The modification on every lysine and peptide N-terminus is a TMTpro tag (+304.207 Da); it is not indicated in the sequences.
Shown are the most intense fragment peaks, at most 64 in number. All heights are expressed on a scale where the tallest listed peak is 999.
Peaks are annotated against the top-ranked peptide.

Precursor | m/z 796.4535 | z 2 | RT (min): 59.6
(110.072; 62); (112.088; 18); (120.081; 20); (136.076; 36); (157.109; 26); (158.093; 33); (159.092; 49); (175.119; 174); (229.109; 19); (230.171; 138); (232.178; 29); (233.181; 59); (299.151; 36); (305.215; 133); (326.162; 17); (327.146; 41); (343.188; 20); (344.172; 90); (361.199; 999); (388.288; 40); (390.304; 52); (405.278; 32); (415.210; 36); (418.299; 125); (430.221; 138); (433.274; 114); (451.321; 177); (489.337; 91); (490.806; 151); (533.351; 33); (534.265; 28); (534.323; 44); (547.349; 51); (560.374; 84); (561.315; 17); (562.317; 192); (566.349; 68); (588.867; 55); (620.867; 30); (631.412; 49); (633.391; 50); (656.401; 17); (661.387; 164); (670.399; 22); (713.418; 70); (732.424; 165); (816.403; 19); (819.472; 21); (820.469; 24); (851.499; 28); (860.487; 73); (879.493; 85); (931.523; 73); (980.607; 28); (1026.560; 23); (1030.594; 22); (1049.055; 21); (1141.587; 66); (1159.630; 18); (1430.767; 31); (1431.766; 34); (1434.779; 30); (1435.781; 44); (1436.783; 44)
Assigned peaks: 451.321 y(1); 566.349 y(2); 713.418 y(3); 860.487 y(4); 931.523 y(5); 1030.594 y(6); 1159.630 y(7); 433.274 b(1); 562.317 b(2); 661.387 b(3); 732.424 b(4); 879.493 b(5); 1026.560 b(6); 1141.587 b(7); 405.278 a(1); 534.323 a(2); 633.391 a(3); 851.499 a(5); 120.081 Imm-F; 305.215 tag ion
Plausible peptides:
1. QEVAFFDK - 99%
Mods: only the fixed ones | Explained intensity: 34% | Bond coverage: 7 of 7 | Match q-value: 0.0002 | Protein match: ATP-binding cassette sub-family B member 10, mitochondrial (Abcb10, Q9JI39) | Position in protein: 223-230 | Protein's organism: Mus musculus | Measured neutral mass: 1590.892 Da

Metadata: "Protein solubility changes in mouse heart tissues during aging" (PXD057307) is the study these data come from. The sample derives from Mus musculus. Experimental condition: material: heart tissue; fraction: 40. The digesting enzyme was trypsin. Tandem mass spectra were obtained on Q Exactive HF by means of HCD fragmentation.